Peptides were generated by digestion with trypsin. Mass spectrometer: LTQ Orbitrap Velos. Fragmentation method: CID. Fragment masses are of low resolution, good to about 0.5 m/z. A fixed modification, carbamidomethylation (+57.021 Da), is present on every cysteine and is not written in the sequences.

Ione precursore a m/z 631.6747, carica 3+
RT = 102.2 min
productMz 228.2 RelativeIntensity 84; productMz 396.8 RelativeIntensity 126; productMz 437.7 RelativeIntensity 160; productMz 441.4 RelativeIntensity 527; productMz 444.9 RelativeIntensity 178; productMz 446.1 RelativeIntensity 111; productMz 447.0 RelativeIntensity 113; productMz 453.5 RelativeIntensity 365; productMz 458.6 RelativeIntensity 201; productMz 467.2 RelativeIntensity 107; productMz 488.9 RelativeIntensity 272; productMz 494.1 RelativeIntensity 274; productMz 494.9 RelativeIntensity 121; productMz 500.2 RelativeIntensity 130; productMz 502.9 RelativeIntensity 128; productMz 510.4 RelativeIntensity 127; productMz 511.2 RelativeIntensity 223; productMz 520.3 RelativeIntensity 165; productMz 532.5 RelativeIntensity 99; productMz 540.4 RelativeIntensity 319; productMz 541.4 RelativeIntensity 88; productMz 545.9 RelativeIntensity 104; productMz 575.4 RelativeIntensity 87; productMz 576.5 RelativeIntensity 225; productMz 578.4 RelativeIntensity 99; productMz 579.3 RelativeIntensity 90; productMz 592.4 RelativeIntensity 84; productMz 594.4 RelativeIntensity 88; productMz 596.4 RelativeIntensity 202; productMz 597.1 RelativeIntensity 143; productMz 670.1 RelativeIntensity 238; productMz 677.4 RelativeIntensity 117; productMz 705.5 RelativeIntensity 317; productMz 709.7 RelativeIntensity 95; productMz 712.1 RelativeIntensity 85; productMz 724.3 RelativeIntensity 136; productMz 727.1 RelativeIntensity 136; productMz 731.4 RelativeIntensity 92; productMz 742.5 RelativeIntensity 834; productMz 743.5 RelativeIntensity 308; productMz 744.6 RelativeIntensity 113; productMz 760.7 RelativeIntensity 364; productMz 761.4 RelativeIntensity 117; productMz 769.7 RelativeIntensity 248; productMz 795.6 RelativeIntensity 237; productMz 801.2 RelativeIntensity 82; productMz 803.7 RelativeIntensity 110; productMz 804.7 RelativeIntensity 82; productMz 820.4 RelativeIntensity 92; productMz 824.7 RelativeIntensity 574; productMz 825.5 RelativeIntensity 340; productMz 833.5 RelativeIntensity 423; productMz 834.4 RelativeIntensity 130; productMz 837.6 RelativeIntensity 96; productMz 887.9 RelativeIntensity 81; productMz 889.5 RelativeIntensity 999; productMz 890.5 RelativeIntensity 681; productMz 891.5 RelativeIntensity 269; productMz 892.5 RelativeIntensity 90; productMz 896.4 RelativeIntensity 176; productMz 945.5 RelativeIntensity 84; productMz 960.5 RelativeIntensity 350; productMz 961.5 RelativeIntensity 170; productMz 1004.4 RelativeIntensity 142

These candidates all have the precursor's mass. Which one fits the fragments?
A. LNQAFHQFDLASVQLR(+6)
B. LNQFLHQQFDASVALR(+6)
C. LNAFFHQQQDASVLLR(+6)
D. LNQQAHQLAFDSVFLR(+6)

D. The counts of b and y ions that match are 6 for A, 7 for B, 7 for C and 18 for D.

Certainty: near certain
Peak annotations: 228.2 b(2), 441.4 y(3), 467.2 b(8)^2 or b(4)-NH3, 502.9 b(9)^2, 540.4 y(4), 541.4 y(4)+i, 576.5 b(10)^2, 670.1 y(11)^2, 677.4 b(12)^2, 705.5 y(12)^2, 727.1 b(13)^2, 742.5 y(6), 743.5 y(6)+i, 769.7 y(13)^2, 820.4 b(7), 833.5 y(14)^2, 889.5 y(7), 960.5 y(8), 961.5 y(8)+i